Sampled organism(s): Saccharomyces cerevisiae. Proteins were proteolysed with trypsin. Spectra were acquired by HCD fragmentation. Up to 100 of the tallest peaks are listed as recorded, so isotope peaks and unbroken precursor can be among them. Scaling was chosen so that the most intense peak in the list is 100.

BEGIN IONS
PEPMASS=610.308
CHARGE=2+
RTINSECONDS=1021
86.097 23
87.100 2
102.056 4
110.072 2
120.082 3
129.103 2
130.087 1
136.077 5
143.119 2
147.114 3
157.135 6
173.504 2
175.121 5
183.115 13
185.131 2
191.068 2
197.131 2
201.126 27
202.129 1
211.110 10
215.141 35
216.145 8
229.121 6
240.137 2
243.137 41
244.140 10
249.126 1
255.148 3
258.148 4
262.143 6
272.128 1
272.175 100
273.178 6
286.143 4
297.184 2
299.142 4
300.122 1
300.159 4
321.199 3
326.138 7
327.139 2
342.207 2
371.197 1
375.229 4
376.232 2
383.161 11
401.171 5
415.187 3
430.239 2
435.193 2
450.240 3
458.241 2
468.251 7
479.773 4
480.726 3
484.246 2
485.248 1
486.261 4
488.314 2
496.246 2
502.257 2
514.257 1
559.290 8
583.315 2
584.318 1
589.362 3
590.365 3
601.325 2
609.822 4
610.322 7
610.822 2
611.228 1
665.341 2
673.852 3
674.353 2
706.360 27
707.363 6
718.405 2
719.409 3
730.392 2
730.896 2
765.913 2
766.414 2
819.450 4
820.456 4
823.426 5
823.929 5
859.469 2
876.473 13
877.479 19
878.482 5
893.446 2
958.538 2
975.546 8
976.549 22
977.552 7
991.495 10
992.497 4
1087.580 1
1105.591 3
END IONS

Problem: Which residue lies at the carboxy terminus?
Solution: Arginine (R).

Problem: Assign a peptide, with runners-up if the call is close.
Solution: EVDGIFTADPR
Confidence in the match: secure
Next best: none close

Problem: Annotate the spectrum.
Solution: 272.175 (y2), 706.360 (y6), 201.126 (a2), 86.097 (immonium L/I), 876.473 (y8), 383.161 (b4-H2O), 991.495 (y9), 211.110 (b2-H2O), 559.290 (y5), 326.138 (b3-H2O), 273.178 (y2 M+1), 707.363 (y6 M+1), 229.121 (b2), 175.121 (y1), 401.171 (b4), 102.056 (a1), 486.261 (a5), 819.450 (y7), 992.497 (y9 M+1), 286.143 (int DGI), 820.456 (y7 M+1), 120.082 (immonium F), 255.148 (y2-NH3), 496.246 (y9 2+), 458.241 (y4), 87.100 (immonium L/I M+1), 435.193 (int FTAD), 327.139 (b3-H2O M+1), 514.257 (b5), 202.129 (a2 M+1), 249.126 (int FT), 272.128 (int VDG)

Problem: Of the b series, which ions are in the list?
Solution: b2, b4 and b5.

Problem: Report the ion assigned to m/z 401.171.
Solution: m/z 401.171: b4, the first 4 residues (EVDG), charge 1+.

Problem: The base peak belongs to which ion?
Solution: m/z 272.175 represents y2, namely the last 2 residues (PR), charge 1+.

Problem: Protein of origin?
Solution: Aspartokinase (HOM3, P10869), residues 254 to 264.